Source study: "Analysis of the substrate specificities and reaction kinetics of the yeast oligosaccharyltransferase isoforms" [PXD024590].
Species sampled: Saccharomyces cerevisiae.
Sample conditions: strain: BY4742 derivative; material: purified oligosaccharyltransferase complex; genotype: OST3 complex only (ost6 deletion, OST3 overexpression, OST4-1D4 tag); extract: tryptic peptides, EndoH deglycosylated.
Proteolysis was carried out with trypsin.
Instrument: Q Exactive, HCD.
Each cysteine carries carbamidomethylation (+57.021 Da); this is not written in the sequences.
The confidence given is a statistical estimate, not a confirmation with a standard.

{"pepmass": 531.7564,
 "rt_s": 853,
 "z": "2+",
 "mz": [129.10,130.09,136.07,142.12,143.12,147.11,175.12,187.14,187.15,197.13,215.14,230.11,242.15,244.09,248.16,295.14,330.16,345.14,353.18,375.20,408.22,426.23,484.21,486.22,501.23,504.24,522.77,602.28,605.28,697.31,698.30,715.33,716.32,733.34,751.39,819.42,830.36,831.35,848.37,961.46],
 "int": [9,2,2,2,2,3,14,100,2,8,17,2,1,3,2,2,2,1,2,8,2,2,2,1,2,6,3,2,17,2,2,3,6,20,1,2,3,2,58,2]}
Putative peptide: TLDQTEAER 0.99
Molecular formula: C42H71N13O19
Precursor mass error: -0.6 ppm
Intensity explained: 85%
Backbone bonds with an ion: 7 of 8
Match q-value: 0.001
Protein: E3 ubiquitin-protein ligase RSP5 (RSP5, P39940)
Taxon: Saccharomyces cerevisiae
Precursor neutral mass: 1061.498 Da
Order not fixed by the main ion series: A7-E8
Ions assigned: 175.12 (y1); 187.14 (a2); 197.13 (b2-H2O); 215.14 (b2); 230.11 (internal-QT); 244.09 (internal-DQ); 330.16 (b3); 345.14 (internal-DQT); 375.20 (y3); 486.22 (y4-H2O); 504.24 (y4); 605.28 (y5); 715.33 (y6-H2O); 716.32 (y6-NH3); 733.34 (y6); 830.36 (y7-H2O); 831.35 (y7-NH3); 848.37 (y7); 961.46 (y8)